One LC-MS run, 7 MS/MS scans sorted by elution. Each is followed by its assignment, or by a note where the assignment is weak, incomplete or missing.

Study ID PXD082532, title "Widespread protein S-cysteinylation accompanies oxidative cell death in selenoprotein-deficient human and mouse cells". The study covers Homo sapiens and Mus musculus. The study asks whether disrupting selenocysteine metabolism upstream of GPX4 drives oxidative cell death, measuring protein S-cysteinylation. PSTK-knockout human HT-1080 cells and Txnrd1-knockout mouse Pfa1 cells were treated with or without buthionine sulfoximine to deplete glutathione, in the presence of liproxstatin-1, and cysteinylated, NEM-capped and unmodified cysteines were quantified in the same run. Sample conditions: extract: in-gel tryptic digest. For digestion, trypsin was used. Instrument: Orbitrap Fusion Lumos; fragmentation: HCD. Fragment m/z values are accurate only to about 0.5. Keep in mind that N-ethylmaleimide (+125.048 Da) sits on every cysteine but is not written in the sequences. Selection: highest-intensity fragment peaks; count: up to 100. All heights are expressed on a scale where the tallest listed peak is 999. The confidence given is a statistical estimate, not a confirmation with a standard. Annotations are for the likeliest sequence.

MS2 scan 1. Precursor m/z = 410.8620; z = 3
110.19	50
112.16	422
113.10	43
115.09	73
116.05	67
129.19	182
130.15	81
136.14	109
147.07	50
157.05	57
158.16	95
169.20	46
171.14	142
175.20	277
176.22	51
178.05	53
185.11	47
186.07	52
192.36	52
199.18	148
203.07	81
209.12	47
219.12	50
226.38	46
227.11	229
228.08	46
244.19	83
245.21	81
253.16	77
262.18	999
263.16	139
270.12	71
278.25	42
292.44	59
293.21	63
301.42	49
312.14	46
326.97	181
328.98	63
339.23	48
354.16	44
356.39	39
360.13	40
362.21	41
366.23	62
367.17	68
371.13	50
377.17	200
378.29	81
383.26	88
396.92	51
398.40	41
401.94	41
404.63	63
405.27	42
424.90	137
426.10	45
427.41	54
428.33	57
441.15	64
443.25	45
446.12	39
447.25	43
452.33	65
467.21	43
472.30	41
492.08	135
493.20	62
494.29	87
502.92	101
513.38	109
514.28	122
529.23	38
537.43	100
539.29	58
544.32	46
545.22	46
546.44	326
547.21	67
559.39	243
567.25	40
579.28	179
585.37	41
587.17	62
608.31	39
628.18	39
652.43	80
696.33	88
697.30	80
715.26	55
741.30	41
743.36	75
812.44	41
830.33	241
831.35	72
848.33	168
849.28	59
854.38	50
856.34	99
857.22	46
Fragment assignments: y1 +R at 175.20, y2 +S at 262.18, y3 +D at 377.17, y4 +D at 492.08, y5 +S at 579.28, y8 +PGD at 848.33, y8++ at 424.90, y9++ +R at 502.92, y10++ +S at 546.44, b2 +(+26.02)-IS at 227.11, b3 +R at 383.26, b6 +PGD at 652.43, b6++ at 326.97, b8 +SD at 854.38, y2-H2O at 244.19, y8-H2O at 830.33, b2-H2O at 209.12, b3-NH3 at 366.23, a1 at 112.16, a2 at 199.18, b5 or y10-H2O++ at 537.43, y8 M+1 at 849.28
Leading candidate: (+26.02)-ISRPGDSDDSR
Probability correct: 0.85
Alternatives: none close
Mods: an acetaldehyde adduct on the N-terminus

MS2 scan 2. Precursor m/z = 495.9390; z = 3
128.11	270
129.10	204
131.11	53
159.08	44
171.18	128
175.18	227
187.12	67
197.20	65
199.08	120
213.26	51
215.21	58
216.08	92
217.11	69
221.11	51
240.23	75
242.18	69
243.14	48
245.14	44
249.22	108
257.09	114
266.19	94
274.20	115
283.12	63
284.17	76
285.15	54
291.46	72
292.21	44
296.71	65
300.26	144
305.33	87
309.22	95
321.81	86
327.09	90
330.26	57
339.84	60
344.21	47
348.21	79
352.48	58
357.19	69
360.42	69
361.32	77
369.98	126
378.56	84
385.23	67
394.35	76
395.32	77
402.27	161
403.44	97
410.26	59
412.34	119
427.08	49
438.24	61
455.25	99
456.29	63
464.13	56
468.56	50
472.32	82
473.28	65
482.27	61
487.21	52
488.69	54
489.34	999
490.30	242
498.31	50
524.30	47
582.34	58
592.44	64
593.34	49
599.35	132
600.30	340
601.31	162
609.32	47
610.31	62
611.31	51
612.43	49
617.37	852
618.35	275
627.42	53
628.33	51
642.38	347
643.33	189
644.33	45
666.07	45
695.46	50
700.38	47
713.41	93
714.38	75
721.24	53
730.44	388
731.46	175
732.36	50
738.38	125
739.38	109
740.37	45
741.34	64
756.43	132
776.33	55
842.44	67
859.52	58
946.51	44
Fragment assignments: y1 +R at 175.18, y2 +V at 274.20, y3 +Q at 402.27, y4 +S at 489.34, y5 +Q at 617.37, y5++ at 309.22, y6 +L at 730.44, y7 +E at 859.52, y8 +S at 946.51, b2 +(+42.01)-LK at 284.17, b3 +Q at 412.34, b5 +QS at 627.42, b6 +E at 756.43, y3-NH3 at 385.23, y4-NH3 at 472.32, y5-NH3 at 600.30, y6-NH3 at 713.41, b2-H2O at 266.19, b5-NH3 at 610.31, b6-H2O at 738.38, a1 at 128.11, y5-H2O or a5 at 599.35, y4 M+1 at 490.30, y5-NH3 M+1 at 601.31, y5 M+1 at 618.35, y6 M+1 at 731.46
Leading candidate: (+42.01)-LKQQSELQSQVR
Probability correct: 0.80
Alternatives: none close

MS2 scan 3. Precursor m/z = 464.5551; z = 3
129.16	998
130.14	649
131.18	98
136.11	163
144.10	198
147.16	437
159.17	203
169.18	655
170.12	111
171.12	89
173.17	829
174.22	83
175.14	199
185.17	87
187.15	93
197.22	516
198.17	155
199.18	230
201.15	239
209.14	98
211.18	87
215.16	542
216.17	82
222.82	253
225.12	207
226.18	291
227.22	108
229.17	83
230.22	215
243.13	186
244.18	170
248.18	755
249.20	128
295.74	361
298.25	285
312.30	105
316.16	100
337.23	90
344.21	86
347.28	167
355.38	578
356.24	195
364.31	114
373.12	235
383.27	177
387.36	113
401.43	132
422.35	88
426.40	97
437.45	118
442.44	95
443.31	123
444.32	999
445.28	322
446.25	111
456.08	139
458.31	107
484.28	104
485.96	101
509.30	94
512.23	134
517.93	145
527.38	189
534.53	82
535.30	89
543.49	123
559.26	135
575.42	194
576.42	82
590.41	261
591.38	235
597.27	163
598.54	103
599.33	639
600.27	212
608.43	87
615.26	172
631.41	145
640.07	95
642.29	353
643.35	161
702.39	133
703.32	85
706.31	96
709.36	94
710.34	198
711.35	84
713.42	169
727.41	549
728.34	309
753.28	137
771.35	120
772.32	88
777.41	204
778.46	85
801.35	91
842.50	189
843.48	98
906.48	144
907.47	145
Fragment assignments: y1 +K at 147.16, y2 +T at 248.18, y3 +V at 347.28, y4 +P at 444.32, y6 +WM(+15.99) at 777.41, y7 +E at 906.48, y8++ +K at 517.93, y9++ +D at 575.42, y10++ +E at 640.07, b2 +(+42.01)-AE at 243.13, b5 +DKE at 615.26, b6 +W at 801.35, b6++ at 401.43, y1-H2O at 129.16, b2-H2O at 225.12, a2 at 215.16, W immonium at 159.17, y4 M+1 at 445.28, y6 M+1 at 778.46
Leading candidate: (+42.01)-AEDKEWM(+15.99)PVTK
Probability correct: 0.85
Alternatives: none close
Mods: acetylation on the N-terminus and oxidation on M7

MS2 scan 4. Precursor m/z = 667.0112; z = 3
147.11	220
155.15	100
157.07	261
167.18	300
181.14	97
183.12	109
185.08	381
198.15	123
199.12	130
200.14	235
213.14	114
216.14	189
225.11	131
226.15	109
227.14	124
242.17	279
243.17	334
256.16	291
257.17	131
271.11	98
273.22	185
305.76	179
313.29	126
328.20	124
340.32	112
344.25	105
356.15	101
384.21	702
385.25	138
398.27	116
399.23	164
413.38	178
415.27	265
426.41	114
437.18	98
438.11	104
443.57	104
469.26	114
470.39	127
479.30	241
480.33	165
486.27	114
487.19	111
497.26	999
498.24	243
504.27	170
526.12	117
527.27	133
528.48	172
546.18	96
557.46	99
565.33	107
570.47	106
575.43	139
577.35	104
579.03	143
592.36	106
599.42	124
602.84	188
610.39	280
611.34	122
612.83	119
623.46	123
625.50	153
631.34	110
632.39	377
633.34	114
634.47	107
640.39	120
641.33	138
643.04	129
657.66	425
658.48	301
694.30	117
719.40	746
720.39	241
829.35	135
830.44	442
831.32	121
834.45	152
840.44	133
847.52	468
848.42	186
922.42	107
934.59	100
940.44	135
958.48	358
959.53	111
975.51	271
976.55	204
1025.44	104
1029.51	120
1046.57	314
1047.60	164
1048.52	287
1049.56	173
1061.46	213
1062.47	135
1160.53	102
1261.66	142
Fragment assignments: y1 +K at 147.11, y4 +QQT at 504.27, y5 +A at 575.43, y6 +G at 632.39, y7 +S at 719.40, y8 +Q at 847.52, y9 +Q at 975.51, y10 +A at 1046.57, y12 +SQ at 1261.66, y12++ at 631.34, b2 +(+42.01)-AA at 185.08, b3 +A at 256.16, b4 +Q at 384.21, b5 +L at 497.26, b6 +L at 610.39, y4-H2O at 486.27, y8-NH3 at 830.44, b2-H2O at 167.18, b6-H2O at 592.36, b5-H2O or y9-H2O++ at 479.30, b4 M+1 at 385.25, b5 M+1 at 498.24, b6 M+1 at 611.34, y6 M+1 at 633.34, y8-NH3 M+1 at 831.32, y8 M+1 at 848.42, y9 M+1 at 976.55, y10 M+1 at 1047.60
Leading candidate: (+42.01)-AAAQLLQSQAQQSGAQQTK
Probability correct: 0.85
Alternatives: none close
Mods: acetylation on the N-terminus

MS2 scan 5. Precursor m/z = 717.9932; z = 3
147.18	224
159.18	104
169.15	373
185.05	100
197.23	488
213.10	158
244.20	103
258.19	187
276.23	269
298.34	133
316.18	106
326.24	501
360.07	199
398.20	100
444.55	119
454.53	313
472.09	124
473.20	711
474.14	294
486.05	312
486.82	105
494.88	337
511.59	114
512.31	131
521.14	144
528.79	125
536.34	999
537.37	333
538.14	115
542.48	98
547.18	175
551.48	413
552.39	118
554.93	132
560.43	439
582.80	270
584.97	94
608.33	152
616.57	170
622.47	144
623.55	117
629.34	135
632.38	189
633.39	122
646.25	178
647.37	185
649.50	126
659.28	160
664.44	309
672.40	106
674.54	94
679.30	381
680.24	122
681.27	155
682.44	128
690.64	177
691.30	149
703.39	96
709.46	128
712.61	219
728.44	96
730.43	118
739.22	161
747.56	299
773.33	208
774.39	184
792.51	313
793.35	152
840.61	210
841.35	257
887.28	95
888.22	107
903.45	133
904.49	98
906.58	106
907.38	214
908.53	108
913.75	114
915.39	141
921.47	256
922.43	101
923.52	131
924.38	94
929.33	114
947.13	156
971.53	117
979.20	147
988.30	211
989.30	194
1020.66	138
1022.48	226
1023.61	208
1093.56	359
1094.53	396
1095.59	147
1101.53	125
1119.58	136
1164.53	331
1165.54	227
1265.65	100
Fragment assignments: y1 +K at 147.18, y2 +E at 276.23, y4 +PY at 536.34, y5 +Q at 664.44, y6 +K at 792.51, y7 +D at 907.38, y7++ at 454.53, y8 +D at 1022.48, y9 +A at 1093.56, y10 +A at 1164.53, y10++ at 582.80, y11 +T at 1265.65, y12++ +N at 690.64, y13++ +N at 747.56, y14++ +W at 840.61, b2 +(+26.02)-LG at 197.23, b3 +E at 326.24, b4 +M(+15.99) at 473.20, b5 +W at 659.28, b6 +N at 773.33, b8++ +NT at 494.88, y2-H2O at 258.19, y5-NH3 at 647.37, a2 at 169.15, W immonium at 159.18, b4 M+1 at 474.14, y4 M+1 at 537.37, y6 M+1 at 793.35, y7 M+1 at 908.53, y10 M+1 at 1165.54
Leading candidate: (+26.02)-LGEM(+15.99)WNNTAADDKQPYEK
Probability correct: 0.90
Alternatives: none close
Mods: an acetaldehyde adduct on the N-terminus and oxidation on M4

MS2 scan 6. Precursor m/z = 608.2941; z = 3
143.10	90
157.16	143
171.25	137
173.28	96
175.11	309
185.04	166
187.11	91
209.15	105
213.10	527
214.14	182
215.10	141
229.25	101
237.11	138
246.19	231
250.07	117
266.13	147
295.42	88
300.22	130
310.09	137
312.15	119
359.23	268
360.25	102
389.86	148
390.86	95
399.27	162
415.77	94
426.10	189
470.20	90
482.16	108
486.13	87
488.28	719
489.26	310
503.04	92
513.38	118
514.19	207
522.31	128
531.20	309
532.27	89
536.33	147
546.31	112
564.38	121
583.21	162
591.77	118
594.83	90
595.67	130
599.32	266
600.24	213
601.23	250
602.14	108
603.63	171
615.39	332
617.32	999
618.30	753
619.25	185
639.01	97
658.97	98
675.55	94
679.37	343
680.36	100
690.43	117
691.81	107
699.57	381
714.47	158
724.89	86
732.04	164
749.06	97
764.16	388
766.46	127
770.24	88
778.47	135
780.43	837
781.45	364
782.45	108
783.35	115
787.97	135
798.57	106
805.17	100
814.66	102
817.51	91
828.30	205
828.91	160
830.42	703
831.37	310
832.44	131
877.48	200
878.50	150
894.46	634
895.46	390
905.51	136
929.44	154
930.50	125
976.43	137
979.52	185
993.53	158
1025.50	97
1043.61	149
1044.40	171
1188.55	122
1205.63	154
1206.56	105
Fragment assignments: y1 +R at 175.11, y2 +A at 246.19, y3 +L at 359.23, y4 +E at 488.28, y5 +E at 617.32, y6 +Y at 780.43, y7 +N at 894.46, y8 +V at 993.53, y10 +PD at 1205.63, b4 at 531.20, b4++ at 266.13, b7 +SPD at 830.42, b7++ at 415.77, b8 +V at 929.44, b9++ +N at 522.31, y1-H2O at 157.16, y5-H2O at 599.32, b4-NH3 at 514.19, b5-NH3 at 601.23, b9-H2O at 1025.50, a1 at 143.10, b10-H2O or y10-NH3 at 1188.55, y4 M+1 at 489.26, b4 M+1 at 532.27, b5-NH3 M+1 at 602.14, y6 M+1 at 781.45, b7 M+1 at 831.37, y7 M+1 at 895.46
Leading candidate: (+42.01)-KM(+15.99)NVSPDVNYEELAR
Probability correct: 0.90
Alternatives: none close
Mods: acetylation on the N-terminus and oxidation on M2

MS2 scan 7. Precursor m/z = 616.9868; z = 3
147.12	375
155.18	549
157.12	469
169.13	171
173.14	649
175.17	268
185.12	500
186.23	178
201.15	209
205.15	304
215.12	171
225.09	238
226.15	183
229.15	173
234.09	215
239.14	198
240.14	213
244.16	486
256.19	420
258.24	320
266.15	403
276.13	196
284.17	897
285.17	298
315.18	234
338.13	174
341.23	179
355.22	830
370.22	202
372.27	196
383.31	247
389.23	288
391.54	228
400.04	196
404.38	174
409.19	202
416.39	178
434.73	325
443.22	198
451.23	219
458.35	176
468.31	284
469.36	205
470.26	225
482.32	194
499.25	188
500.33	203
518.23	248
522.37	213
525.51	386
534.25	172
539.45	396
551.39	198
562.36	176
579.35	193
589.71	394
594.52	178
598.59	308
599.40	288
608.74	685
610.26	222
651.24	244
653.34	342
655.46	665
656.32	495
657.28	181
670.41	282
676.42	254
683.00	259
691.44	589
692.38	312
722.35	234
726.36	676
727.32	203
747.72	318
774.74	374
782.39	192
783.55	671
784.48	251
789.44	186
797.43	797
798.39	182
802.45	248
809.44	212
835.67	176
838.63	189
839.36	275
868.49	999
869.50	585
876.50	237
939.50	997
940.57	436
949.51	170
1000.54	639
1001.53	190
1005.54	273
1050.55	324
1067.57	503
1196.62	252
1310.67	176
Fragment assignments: y1 +K at 147.12, y2 +E at 276.13, y3 +L at 389.23, y4 +E at 518.23, y5 +H at 655.46, y6 +A at 726.36, y7 +A at 797.43, y8 +A at 868.49, y8++ at 434.73, y9 +A at 939.50, y9++ at 470.26, y10 +Q at 1067.57, y10++ at 534.25, y11 +E at 1196.62, y12 +N at 1310.67, y13++ +A at 691.44, y14++ +L at 747.72, y14+++ at 499.25, y15++ +A at 783.55, b2 +(+42.01)-LQ at 284.17, b3 +A at 355.22, b4 +L at 468.31, b5 +A at 539.45, b6 +N at 653.34, b7 +E at 782.39, b11++ at 562.36, y3-NH3 at 372.27, y4-H2O at 500.33, b2-H2O at 266.15, b4-NH3 at 451.23, b9-H2O++ at 482.32, a2 at 256.19, y6 M+1 at 727.32, y7 M+1 at 798.39, y8 M+1 at 869.50, y9 M+1 at 940.57
Leading candidate: (+42.01)-LQALANEQAAAAHELEK
Probability correct: 0.75
Alternatives: none close